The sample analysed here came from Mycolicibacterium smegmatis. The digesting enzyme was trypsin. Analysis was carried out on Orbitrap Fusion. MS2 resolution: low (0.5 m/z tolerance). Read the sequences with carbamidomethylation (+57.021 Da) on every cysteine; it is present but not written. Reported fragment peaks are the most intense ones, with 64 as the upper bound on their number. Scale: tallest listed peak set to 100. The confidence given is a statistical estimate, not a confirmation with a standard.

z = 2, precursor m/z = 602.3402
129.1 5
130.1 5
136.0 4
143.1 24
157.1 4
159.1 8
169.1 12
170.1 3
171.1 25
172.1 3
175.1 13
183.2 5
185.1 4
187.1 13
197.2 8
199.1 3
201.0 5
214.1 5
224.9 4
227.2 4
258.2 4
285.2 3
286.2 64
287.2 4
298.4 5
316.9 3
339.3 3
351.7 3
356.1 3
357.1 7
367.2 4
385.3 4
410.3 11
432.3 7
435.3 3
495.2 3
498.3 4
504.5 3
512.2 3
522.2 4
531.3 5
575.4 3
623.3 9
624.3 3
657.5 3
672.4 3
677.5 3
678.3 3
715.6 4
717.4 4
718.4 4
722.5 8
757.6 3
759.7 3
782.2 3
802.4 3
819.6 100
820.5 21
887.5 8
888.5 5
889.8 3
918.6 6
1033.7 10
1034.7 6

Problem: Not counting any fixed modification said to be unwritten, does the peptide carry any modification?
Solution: No modifications to list.

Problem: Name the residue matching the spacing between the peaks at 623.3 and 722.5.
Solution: The gap comes to 99.2. The residue that fits is valine (V), residue mass 99.1.

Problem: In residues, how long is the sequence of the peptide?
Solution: 11 residues.

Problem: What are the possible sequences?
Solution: GLDVPVTSLFR
Confidence in the match: very high

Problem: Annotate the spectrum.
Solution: 143.1 is a2, 157.1 is y1-H2O, 171.1 is b2, 175.1 is y1, 258.2 is a3, 286.2 is b3, 367.2 is b4-H2O, 385.3 is b4, 410.3 is y7²⁺, 435.3 is y3, 623.3 is y5, 624.3 is y5 13C, 722.5 is y6, 819.6 is y7, 820.5 is y7 13C, 918.6 is y8, 1033.7 is y9, 1034.7 is y9 13C

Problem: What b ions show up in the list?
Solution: b2, b3 and b4.

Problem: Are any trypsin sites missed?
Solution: It has none.

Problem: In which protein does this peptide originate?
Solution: Transcriptional regulator, XRE family (MSMEI_6103, I7GG98), residues 83 to 93.

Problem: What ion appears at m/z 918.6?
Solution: The peak at m/z 918.6 is y8: the last 8 residues (VPVTSLFR), charge 1+.